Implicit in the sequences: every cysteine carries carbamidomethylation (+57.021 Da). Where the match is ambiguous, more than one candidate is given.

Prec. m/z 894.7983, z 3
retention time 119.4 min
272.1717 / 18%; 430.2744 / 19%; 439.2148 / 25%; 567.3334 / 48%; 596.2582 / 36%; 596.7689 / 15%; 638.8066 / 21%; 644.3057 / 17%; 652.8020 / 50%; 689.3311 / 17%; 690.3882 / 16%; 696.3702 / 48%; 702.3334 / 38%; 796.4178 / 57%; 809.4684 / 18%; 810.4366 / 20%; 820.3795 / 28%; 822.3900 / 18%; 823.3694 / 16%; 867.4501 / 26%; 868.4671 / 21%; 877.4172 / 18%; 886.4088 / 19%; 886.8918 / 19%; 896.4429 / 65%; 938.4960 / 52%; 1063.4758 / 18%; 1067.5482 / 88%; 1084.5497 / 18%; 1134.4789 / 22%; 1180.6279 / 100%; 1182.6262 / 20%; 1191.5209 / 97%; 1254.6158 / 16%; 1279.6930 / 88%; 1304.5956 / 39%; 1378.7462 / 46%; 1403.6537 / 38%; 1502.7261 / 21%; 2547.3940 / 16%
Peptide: NRDGFVMGEGAGIVVLEELEHALAR
Est. probability: 0.99
Modified residues: none
Calculated monoisotopic mass: 2681.3595 Da
Explained intensity: 68%
From protein: 3-oxoacyl-[acyl-carrier-protein] synthase 2 (BATR1942_03300, A0ABM5LV39)
Observed mass: 2681.373 Da
Stretches of unproven order: N1-V6, G8-G10, A22-A24
Identified fragments:
272.1717 / 18% <none>; 430.2744 / 19% <y4>; 439.2148 / 25% <none>; 567.3334 / 48% <y5>; 596.2582 / 36% <b12^2+>; 596.7689 / 15% <none>; 638.8066 / 21% <none>; 644.3057 / 17% <none>; 652.8020 / 50% <b13^2+>; 689.3311 / 17% <b6>; 690.3882 / 16% <none>; 696.3702 / 48% <y6>; 702.3334 / 38% <b14^2+>; 796.4178 / 57% <none>; 809.4684 / 18% <y7>; 810.4366 / 20% <none>; 820.3795 / 28% <b7>; 822.3900 / 18% <none>; 823.3694 / 16% <none>; 867.4501 / 26% <none>; 868.4671 / 21% <none>; 877.4172 / 18% <none>; 886.4088 / 19% <none>; 886.8918 / 19% <none>; 896.4429 / 65% <none>; 938.4960 / 52% <y8>; 1063.4758 / 18% <b10>; 1067.5482 / 88% <y9>; 1084.5497 / 18% <none>; 1134.4789 / 22% <b11>; 1180.6279 / 100% <y10>; 1182.6262 / 20% <none>; 1191.5209 / 97% <b12>; 1254.6158 / 16% <b24^2+>; 1279.6930 / 88% <y11>; 1304.5956 / 39% <b13>; 1378.7462 / 46% <y12>; 1403.6537 / 38% <b14>; 1502.7261 / 21% <b15>; 2547.3940 / 16% <none>

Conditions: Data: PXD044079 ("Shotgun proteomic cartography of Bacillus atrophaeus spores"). The sample analysed here came from Bacillus atrophaeus ATCC 9372. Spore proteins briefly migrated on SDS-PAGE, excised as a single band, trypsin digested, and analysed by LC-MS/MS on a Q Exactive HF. Recorded for this sample: strain: ATCC 9372; material: spores; extract: SDS-PAGE single band, trypsin digest. The protein sample was treated with trypsin for digestion. Instrument used: Q Exactive HF.